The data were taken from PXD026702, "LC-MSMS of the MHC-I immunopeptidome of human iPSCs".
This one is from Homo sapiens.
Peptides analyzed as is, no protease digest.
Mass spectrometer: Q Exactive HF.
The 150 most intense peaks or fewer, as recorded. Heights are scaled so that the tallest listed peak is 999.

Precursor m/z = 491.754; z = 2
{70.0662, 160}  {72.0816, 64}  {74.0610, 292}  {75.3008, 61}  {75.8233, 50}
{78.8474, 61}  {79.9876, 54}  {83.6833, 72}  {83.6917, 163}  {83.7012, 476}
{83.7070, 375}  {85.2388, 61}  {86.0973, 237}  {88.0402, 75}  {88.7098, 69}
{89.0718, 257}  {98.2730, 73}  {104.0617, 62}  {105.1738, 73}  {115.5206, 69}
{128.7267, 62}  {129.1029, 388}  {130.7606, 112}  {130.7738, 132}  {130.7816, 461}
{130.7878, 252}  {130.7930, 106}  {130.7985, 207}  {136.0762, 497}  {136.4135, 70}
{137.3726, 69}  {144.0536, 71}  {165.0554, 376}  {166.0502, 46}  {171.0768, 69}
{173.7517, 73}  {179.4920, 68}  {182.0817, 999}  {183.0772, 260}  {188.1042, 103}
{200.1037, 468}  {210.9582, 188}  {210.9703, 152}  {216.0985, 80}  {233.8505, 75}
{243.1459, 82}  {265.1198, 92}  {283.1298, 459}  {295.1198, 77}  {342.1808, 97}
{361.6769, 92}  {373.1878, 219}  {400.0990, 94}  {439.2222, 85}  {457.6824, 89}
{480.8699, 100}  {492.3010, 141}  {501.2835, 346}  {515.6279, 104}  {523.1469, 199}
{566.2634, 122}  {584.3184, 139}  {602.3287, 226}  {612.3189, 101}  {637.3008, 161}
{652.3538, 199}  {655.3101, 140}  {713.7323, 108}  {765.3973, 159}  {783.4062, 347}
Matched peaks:
* 182.0817 = y1
* 283.1298 = y2
* 655.3101 = y6
* 783.4062 = y7
* 200.1037 = b2
* 265.1198 = y2-H2O
* 637.3008 = y6-H2O
* 765.3973 = y7-H2O
* 183.0772 = b2-NH3
* 612.3189 = b6-NH3
* 342.1808 = b7-NH3++
* 373.1878 = int PFGA
* 501.2835 = int QKPF
* 70.0662 = imm(P)
* 74.0610 = imm(T)
* 136.0762 = imm(Y)
Candidates:
  AQKPFGATY (prob. 0.95)
Modifications: none
Chemical formula: C46H67N11O13
Monoisotopic mass: 981.4920 Da
Protein: DEP domain-containing protein 7 (DEPDC7, Q96QD5)
Location: 29-37
Precursor neutral mass: 981.493 Da